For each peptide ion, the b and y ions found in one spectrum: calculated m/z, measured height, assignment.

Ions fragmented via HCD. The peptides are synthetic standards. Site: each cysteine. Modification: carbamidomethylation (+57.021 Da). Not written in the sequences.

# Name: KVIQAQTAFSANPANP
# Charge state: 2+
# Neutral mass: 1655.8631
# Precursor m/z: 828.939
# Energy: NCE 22
                   mz    relative abundance            annotation
               116.07                   5.5                   y1+
               228.17                   1.8                   b2+
               230.11                  26.5                   y2+
               301.15                   1.7                   y3+
               341.25                   6.3                   b3+
               398.20                  43.8                   y4+
               469.31                   4.3                   b4+
               494.28                   0.6                  b9++
               512.25                   6.7                   y5+
               537.80                   1.6                 b10++
               540.35                   4.5                   b5+
               573.32                   2.5                 b11++
               583.28                   1.3                   y6+
               630.34                  22.4                 b12++
               668.41                   8.1                   b6+
               670.32                   6.7                   y7+
               678.87                  16.9                 b13++
               714.39                  37.5                 b14++
               769.46                   5.5                   b7+
               771.41                 100.0                 b15++
               817.38                   4.3                   y8+
               840.49                  13.4                   b8+
               888.42                   2.3                   y9+
               987.56                  19.1                   b9+
               989.47                   1.8                  y10+
              1074.59                   6.2                  b10+
              1117.53                   1.0                  y11+
              1145.63                  14.6                  b11+
              1188.56                   1.1                  y12+
              1259.67                  66.1                  b12+
              1316.62                   1.0                  y13+
              1427.76                  19.8                  b14+
              1541.81                   1.6                  b15+

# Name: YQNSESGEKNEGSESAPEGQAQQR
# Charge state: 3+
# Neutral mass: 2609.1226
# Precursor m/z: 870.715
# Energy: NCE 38
                   mz    relative abundance            annotation
               175.12                   8.7                   y1+
               292.13                  22.9                   b2+
               303.18                   6.9                   y2+
               431.24                   5.2                   y3+
               457.23                  18.5                  y8++
               502.27                   9.3                   y4+
               630.33                   5.1                   y5+
               687.35                  42.4                   y6+
               816.40                  19.8                   y7+
               913.45                 100.0                   y8+
               984.49                  15.7                   y9+
              1071.52                  14.6                  y10+
              1344.61                   6.3                  y13+
              1587.70                   2.9                  y15+

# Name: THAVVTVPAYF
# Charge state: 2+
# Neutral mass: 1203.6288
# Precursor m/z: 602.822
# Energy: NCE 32
                   mz    relative abundance            annotation
               166.09                  50.1                   y1+
               239.11                  24.4                   b2+
               305.17                   1.4                  b6++
               310.15                  42.2                   b3+
               329.15                  92.2                   y2+
               354.71                   6.2                  b7++
               400.19                   4.0                   y3+
               403.23                  10.1                  b8++
               409.22                  58.0                   b4+
               438.75                   1.4                  b9++
               497.24                  50.5                   y4+
               508.29                  52.0                   b5+
               520.28                   2.8                 b10++
               596.31                   2.0                   y5+
               609.34                  56.8                   b6+
               708.40                 100.0                   b7+
               796.42                   1.5                   y7+
               805.46                   6.1                   b8+
               876.49                  39.3                   b9+
              1039.56                   3.1                  b10+

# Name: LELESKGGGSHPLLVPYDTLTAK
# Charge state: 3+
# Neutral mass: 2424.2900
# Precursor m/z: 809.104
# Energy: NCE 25
                   mz    relative abundance            annotation
               147.11                   3.2                   y1+
               218.15                   4.9                   y2+
               243.13                  27.1                   b2+
               319.20                   5.6                   y3+
               356.22                   9.0                   b3+
               432.28                   1.2                   y4+
               454.74                   4.2                  y8++
               485.26                   9.4                   b4+
               533.33                  11.2                   y5+
               548.28                  29.3                 b11++
               572.29                   3.3                   b5+
               596.80                   5.2                 b12++
               648.36                   2.1                   y6+
               653.34                  34.9                 b13++
               665.88                  42.5                 y12++
               700.39                   4.7                   b6+
               709.89                  62.8                 b14++
               734.41                   2.0                 y13++
               757.41                   0.8                   b7+
               759.42                  90.9                 b15++
               806.44                   0.8                 y15++
               807.95                   1.0                 b16++
               811.42                   1.6                   y7+
               814.43                   0.7                   b8+
               834.95                   3.3                 y16++
               863.46                  24.6                 y17++
               889.48                   1.1                 b17++
               908.47                 100.0                   y8+
               927.51                   5.8                 y18++
               946.99                   9.7                 b18++
               958.48                   2.4                  b10+
               971.03                  18.8                 y19++
               997.52                   2.7                 b19++
              1007.54                  24.0                   y9+
              1035.55                   8.6                 y20++
              1054.06                   2.1                 b20++
              1092.09                  13.1                 y21++
              1095.54                  34.4                  b11+
              1104.58                   3.2                 b21++
              1120.62                  20.0                  y10+
              1140.10                   1.4                 b22++
              1156.61                   1.4                 y22++
              1233.71                   3.3                  y11+
              1330.76                  11.5                  y12+
              1517.83                   1.3                  b15+

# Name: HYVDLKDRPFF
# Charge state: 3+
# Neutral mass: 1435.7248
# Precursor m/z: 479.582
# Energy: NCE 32
                   mz    relative abundance            annotation
               166.09                 100.0                   y1+
               301.13                  48.0                   b2+
               313.15                  11.4                   y2+
               400.20                   8.8                   b3+
               405.22                  14.6                  y6++
               410.21                   5.1                   y3+
               461.76                  23.8                  y7++
               515.22                  61.7                   b4+
               519.27                   3.1                  y8++
               566.31                  16.1                   y4+
               568.81                   4.1                  y9++
               636.33                   5.1                 b10++
               650.34                   6.0                 y10++
               681.34                  80.4                   y5+
               809.43                  26.5                   y6+
              1037.54                   6.4                   y8+

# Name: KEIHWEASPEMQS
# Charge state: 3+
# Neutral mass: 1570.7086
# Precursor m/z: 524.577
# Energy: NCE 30
                   mz    relative abundance            annotation
               106.05                  12.1                   y1+
               234.11                   7.4                   y2+
               258.14                   0.8                   b2+
               347.69                   0.7                  b5++
               365.15                   1.6                   y3+
               371.23                   2.5                   b3+
               412.21                   3.3                  b6++
               447.73                   3.5                  b7++
               491.24                  18.8                  b8++
               508.29                   7.7                   b4+
               539.77                  16.8                  b9++
               604.29                 100.0                 b10++
               669.81                  13.8                 b11++
               694.37                   4.1                   b5+
               733.84                   1.5                 b12++
               823.41                   3.9                   b6+
               894.45                   6.4                   b7+
               981.48                  17.6                   b8+
              1207.57                  10.0                  b10+

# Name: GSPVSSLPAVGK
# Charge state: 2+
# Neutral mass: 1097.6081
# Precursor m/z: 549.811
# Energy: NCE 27
                   mz    relative abundance            annotation
               145.06                   1.8                   b2+
               147.11                   0.6                   y1+
               204.13                   5.3                   y2+
               242.11                   4.6                   b3+
               303.20                   1.4                   y3+
               341.18                   4.0                   b4+
               374.24                   0.4                   y4+
               428.21                   2.3                   b5+
               471.29                  10.7                   y5+
               477.78                 100.0                 y10++
               515.25                   0.3                   b6+
               521.30                   1.3                 y11++
               584.38                   3.5                   y6+
               628.33                   0.8                   b7+
               671.41                  10.0                   y7+
               758.44                  45.1                   y8+
               796.42                   0.2                   b9+
               857.51                   8.2                   y9+
               895.49                   0.8                  b10+
               954.56                   3.6                  y10+

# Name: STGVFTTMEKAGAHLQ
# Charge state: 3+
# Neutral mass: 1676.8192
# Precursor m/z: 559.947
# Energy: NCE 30
                   mz    relative abundance            annotation
               147.08                  38.4                   y1+
               189.09                  43.9                   b2+
               246.11                  15.2                   b3+
               260.16                  16.5                   y2+
               345.18                   7.7                   b4+
               362.71                   2.1                  y7++
               397.22                  18.8                   y3+
               427.23                   2.4                  y8++
               468.26                   3.7                   y4+
               492.75                   6.9                  y9++
               525.28                  12.6                   y5+
               543.27                  18.8                 y10++
               593.29                   1.8                   b6+
               593.80                  35.9                 y11++
               596.32                  17.6                   y6+
               667.33                 100.0                 y12++
               716.87                  14.3                 y13++
               724.41                  13.2                   y7+
               745.38                  92.8                 y14++
               795.90                   4.4                 y15++
               853.45                  13.8                   y8+
               984.49                  12.8                   y9+
              1085.54                  13.4                  y10+
              1186.59                   7.0                  y11+
              1333.66                   2.5                  y12+

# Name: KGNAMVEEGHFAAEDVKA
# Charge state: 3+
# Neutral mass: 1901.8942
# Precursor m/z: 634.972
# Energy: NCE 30
                   mz    relative abundance            annotation
               186.12                   2.9                   b2+
               218.15                  39.4                   y2+
               300.17                   2.3                   b3+
               317.22                  32.8                   y3+
               365.68                   0.4                  b7++
               371.20                   4.2                   b4+
               432.25                   3.1                   y4+
               494.25                   3.8                  y9++
               502.24                   6.1                   b5+
               522.76                   4.3                 y10++
               527.24                  40.2                 b10++
               561.29                   1.8                   y5+
               587.28                   6.6                 y11++
               600.78                  22.9                 b11++
               632.33                   5.7                   y6+
               636.30                  29.9                 b12++
               651.80                   1.5                 y12++
               671.81                  18.9                 b13++
               701.34                   2.6                 y13++
               703.36                   9.7                   y7+
               730.36                   5.6                   b7+
               736.34                  14.4                 b14++
               766.86                   2.1                 y14++
               793.85                 100.0                 b15++
               802.37                   1.7                 y15++
               843.38                  14.9                 b16++
               850.43                  10.3                   y8+
               859.40                   5.4                 y16++
               859.40                   5.4                   b8+
               887.91                   4.5                 y17++
               916.42                  12.4                   b9+
              1044.51                   1.3                  y10+
              1053.48                   6.6                  b10+
              1173.55                   1.1                  y11+
              1200.55                   1.4                  b11+
              1302.60                   0.7                  y12+